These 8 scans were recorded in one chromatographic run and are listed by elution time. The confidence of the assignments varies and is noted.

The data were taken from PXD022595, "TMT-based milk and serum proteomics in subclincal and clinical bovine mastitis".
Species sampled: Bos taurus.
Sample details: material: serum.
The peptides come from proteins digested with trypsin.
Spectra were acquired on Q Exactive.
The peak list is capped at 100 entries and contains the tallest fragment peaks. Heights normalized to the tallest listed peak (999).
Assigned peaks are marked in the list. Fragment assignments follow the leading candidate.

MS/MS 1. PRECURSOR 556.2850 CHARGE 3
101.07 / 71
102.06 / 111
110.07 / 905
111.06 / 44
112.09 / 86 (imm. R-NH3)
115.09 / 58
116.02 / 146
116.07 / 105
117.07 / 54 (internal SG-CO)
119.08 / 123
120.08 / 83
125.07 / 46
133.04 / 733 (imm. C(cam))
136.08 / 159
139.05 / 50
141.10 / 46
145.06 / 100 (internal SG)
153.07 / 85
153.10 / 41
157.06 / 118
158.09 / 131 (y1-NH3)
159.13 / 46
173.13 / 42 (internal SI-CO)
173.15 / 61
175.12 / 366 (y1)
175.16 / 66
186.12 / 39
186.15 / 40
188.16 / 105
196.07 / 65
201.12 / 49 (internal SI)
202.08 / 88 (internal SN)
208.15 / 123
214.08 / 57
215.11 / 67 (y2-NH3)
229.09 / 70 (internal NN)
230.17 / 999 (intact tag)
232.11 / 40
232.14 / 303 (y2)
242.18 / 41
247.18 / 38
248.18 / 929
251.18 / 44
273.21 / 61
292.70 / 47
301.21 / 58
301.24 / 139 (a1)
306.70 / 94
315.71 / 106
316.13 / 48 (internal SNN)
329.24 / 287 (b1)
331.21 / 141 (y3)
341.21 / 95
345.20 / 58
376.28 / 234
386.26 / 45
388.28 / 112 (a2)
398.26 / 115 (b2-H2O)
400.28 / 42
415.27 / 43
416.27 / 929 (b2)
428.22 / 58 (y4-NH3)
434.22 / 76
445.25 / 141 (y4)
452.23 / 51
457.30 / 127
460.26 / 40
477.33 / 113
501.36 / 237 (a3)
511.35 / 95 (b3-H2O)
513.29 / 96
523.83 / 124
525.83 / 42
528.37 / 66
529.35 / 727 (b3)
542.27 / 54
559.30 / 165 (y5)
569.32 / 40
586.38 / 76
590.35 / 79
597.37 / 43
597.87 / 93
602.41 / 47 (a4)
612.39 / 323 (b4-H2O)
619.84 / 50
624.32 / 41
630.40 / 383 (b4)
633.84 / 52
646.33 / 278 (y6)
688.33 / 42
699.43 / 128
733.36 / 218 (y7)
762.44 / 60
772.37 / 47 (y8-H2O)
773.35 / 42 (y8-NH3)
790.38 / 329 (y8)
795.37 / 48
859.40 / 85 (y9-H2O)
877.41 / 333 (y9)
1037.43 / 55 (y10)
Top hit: [TMT6plex]-VSITC[Carbamidomethyl]SGSSNNVGR - 0.75
Measured neutral mass: 1665.833 Da

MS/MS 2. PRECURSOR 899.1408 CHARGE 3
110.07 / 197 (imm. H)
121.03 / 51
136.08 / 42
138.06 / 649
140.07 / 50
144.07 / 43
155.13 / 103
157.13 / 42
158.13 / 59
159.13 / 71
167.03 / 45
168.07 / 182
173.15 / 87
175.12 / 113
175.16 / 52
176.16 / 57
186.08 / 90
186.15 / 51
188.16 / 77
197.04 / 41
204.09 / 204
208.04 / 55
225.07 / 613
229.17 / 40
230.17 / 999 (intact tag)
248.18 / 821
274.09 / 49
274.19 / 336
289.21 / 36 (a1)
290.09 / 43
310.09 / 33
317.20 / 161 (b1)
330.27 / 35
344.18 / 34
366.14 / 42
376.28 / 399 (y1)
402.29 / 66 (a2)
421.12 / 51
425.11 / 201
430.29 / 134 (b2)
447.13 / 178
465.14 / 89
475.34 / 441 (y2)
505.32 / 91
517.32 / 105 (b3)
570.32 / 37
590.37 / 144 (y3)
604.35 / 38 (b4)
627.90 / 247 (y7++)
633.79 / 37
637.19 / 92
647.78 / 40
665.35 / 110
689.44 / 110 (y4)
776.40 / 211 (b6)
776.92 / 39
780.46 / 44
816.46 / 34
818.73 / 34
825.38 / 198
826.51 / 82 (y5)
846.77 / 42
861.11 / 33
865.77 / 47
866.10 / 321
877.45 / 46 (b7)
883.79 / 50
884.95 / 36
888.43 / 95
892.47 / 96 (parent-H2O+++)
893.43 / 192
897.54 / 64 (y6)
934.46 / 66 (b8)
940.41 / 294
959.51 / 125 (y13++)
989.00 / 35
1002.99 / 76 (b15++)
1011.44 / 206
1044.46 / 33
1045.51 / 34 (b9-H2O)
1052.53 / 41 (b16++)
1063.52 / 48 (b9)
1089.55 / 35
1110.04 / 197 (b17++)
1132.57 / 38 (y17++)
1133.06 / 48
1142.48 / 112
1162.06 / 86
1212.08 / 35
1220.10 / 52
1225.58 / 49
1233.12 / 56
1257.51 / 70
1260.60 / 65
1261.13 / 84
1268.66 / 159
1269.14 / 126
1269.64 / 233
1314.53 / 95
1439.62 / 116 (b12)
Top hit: [TMT6plex]-SLSSGDTGEC[Carbamidomethyl]TDK[TMT6plex]AHVDVK[TMT6plex] selected as M+2 - 0.99
Monoisotopic mass: 2692.3946 Da; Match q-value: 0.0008; Measured neutral mass: 2694.401 Da (M+2 peak)

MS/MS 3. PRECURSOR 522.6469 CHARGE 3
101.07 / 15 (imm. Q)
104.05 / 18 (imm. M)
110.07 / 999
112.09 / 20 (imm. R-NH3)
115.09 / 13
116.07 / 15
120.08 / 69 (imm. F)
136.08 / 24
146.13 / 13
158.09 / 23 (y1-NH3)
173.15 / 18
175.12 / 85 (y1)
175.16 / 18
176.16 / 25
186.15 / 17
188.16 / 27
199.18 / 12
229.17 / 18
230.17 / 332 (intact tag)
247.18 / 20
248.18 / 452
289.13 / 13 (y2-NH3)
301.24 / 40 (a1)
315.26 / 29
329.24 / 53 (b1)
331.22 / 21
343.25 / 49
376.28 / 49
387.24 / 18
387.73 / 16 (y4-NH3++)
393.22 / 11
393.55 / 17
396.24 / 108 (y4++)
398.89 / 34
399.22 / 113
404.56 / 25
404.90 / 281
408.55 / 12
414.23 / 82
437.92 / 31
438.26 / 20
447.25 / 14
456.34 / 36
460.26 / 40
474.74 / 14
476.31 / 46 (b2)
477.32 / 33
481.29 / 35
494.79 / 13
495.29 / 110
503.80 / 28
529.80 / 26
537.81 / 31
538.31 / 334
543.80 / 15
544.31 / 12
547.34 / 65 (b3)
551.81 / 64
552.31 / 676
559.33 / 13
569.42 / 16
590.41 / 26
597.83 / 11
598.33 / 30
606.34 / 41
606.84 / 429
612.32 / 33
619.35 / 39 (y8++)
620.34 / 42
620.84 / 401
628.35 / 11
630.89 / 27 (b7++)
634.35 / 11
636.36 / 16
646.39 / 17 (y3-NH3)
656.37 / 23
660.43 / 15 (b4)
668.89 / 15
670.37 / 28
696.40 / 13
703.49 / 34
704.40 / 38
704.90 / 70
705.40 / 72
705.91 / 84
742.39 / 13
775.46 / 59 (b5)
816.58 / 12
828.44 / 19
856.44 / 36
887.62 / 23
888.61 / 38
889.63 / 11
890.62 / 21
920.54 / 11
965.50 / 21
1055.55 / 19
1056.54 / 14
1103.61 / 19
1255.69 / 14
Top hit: [TMT6plex]-VFALDQK[TMT6plex]MR - 0.80
Measured neutral mass: 1564.919 Da

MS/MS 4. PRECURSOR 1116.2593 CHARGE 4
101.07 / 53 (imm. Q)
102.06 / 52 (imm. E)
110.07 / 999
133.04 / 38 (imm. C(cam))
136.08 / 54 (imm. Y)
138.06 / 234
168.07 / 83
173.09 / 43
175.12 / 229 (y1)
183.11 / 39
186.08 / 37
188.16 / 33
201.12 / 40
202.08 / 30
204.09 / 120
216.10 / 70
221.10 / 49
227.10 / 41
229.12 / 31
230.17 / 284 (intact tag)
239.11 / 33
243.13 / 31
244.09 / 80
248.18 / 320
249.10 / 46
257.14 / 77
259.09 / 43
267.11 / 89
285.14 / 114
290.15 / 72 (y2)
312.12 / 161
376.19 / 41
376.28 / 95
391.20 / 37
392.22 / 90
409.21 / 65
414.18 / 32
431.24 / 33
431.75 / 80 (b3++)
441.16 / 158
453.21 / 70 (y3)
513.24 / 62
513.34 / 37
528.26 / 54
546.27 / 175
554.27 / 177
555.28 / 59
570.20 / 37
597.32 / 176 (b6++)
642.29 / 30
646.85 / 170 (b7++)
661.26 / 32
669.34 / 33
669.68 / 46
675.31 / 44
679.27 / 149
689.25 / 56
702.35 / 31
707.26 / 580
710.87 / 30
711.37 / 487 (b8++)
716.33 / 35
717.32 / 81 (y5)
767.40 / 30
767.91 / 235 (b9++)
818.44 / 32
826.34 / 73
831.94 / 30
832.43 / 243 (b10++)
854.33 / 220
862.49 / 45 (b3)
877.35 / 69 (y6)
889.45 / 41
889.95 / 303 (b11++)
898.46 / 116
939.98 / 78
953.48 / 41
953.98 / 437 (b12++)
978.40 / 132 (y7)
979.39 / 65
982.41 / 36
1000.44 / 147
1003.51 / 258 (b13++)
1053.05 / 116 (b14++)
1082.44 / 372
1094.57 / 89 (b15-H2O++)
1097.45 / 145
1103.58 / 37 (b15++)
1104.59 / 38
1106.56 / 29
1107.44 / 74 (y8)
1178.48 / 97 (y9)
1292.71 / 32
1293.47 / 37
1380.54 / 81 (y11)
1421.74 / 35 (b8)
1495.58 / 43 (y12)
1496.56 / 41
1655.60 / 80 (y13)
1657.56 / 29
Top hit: [TMT6plex]-K[TMT6plex]C[Carbamidomethyl]DTTEVELEDQVVTASQSNIC[Carbamidomethyl]DSDAETC[Carbamidomethyl]YTYDR selected as M+1 - 0.95
Monoisotopic mass: 4459.9984 Da; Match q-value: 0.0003; Taxon: Bos taurus; Measured neutral mass: 4461.008 Da (M+1 peak)

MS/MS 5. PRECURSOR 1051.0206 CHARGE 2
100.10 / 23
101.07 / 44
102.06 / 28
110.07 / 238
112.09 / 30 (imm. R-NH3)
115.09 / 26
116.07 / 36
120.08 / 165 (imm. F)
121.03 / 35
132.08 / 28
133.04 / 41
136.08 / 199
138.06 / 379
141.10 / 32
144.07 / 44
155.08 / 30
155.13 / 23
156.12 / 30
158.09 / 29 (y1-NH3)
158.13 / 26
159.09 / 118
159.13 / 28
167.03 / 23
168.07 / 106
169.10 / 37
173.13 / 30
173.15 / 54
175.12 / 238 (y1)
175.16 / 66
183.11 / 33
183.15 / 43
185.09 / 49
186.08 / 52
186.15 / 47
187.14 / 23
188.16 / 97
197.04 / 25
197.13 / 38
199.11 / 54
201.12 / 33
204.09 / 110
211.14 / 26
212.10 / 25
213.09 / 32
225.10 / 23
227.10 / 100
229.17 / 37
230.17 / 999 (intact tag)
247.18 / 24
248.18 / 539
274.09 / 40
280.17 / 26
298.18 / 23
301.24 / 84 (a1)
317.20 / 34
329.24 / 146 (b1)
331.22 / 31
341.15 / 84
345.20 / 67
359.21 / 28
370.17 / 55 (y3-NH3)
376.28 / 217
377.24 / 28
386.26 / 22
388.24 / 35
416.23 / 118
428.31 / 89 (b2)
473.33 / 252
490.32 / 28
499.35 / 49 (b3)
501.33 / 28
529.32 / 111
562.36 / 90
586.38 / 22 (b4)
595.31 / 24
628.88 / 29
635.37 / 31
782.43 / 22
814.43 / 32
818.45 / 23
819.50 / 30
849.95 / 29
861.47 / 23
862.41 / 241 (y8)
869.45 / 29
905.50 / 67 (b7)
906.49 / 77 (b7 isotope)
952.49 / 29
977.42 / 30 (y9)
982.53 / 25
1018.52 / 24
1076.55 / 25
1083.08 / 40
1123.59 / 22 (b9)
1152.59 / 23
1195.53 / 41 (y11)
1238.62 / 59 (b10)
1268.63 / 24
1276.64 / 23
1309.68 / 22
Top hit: [TMT6plex]-VVASGFDFAN[Deamidated]GISMSPDR selected as M+1 - 0.60
Measured neutral mass: 2100.027 Da (M+1 peak)

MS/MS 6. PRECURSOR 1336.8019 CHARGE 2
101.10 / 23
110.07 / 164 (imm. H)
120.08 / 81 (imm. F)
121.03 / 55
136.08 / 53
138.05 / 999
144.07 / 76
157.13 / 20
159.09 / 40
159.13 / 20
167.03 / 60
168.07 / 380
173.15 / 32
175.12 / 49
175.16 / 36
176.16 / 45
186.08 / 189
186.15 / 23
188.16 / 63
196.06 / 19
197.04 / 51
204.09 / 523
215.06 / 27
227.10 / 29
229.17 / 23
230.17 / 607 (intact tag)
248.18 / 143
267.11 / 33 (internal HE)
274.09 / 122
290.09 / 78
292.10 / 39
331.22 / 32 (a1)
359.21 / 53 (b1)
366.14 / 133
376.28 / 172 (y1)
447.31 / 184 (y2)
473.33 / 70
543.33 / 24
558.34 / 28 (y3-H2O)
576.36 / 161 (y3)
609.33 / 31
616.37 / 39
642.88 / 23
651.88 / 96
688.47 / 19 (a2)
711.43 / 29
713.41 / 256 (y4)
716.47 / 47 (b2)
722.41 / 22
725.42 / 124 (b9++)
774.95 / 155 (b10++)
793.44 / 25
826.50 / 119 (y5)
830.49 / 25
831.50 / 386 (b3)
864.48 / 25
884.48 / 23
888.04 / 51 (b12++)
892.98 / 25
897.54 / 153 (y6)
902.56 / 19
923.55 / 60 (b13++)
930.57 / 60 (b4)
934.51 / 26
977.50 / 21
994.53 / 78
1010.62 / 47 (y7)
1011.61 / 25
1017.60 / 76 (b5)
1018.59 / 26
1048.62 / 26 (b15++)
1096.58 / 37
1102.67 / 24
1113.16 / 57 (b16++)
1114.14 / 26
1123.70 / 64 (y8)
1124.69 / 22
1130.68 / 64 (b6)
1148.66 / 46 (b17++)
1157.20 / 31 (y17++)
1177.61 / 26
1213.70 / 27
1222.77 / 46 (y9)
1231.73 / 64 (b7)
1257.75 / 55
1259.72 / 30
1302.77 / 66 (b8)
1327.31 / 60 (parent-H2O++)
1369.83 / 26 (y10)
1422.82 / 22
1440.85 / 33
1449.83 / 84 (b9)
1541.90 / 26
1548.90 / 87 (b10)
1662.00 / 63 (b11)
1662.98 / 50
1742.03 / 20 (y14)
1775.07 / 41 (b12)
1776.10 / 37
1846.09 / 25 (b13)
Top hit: [TMT6plex]-EK[TMT6plex]DVSLTAFVLIALHEAK[TMT6plex] selected as M+1 - 0.99
Monoisotopic mass: 2670.5929 Da; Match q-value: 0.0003; Measured neutral mass: 2671.589 Da (M+1 peak)

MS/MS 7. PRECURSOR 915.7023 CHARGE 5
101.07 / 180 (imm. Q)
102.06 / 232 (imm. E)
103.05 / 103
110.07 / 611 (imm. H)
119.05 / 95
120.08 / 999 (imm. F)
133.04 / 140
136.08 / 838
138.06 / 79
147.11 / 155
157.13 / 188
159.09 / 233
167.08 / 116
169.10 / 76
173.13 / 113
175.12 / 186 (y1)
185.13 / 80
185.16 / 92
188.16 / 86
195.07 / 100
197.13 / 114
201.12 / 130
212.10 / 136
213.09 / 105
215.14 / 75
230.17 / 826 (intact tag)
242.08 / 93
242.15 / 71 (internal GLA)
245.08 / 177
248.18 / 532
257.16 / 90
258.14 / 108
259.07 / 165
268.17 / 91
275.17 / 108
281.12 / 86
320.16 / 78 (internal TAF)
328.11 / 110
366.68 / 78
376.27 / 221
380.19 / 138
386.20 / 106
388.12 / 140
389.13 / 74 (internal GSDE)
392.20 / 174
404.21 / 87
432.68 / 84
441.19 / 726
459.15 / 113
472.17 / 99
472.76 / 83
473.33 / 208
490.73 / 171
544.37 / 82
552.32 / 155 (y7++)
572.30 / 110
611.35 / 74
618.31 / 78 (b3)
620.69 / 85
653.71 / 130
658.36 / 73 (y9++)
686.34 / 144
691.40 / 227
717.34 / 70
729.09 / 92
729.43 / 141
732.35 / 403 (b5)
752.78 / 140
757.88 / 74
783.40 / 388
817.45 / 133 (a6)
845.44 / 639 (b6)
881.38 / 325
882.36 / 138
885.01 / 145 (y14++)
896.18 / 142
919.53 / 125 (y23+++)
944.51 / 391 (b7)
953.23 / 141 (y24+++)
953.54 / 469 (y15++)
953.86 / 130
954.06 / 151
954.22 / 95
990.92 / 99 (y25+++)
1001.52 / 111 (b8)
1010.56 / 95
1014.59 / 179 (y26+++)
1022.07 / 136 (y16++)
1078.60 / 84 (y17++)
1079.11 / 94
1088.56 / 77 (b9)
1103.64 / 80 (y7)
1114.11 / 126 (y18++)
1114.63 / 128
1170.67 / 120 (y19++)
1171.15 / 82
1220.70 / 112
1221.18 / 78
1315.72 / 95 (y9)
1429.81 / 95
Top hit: [TMT6plex]-EMQGGLVGSDETVALTAFVVIALHHGLAVLPDK[TMT6plex]NSEQLR selected as M+1 - 0.99
Monoisotopic mass: 4572.4780 Da; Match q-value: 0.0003; Measured neutral mass: 4573.475 Da (M+1 peak)

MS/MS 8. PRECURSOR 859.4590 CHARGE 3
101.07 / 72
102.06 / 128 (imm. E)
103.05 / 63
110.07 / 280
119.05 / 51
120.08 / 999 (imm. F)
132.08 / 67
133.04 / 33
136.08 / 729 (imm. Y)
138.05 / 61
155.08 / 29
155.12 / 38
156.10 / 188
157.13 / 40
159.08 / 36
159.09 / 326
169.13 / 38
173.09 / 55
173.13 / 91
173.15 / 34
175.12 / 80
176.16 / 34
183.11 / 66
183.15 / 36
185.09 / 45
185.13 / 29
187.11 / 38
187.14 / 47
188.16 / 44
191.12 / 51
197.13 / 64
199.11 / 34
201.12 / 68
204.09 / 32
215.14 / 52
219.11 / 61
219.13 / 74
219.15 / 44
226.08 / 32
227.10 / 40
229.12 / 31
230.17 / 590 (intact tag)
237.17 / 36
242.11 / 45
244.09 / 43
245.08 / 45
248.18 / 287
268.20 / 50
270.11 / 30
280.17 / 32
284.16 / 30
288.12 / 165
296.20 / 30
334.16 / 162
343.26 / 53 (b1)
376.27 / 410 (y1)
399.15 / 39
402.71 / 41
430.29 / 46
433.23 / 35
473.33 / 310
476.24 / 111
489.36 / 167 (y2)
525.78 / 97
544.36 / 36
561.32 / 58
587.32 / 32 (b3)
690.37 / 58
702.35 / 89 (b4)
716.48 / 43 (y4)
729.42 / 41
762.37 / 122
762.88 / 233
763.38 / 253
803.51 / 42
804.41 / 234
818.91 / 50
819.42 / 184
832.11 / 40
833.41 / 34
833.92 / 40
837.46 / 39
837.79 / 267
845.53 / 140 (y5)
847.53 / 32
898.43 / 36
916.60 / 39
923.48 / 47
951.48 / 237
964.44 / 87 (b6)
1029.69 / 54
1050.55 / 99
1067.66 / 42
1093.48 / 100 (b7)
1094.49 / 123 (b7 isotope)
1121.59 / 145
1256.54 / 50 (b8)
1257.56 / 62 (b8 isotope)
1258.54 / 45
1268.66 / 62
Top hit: [TMT6plex]-LEDDFDEYIM[Oxidation]VIENIIK[TMT6plex] selected as M+3 - 0.85
Monoisotopic mass: 2572.3388 Da; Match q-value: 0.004; Taxon: Bos taurus; Measured neutral mass: 2575.355 Da (M+3 peak)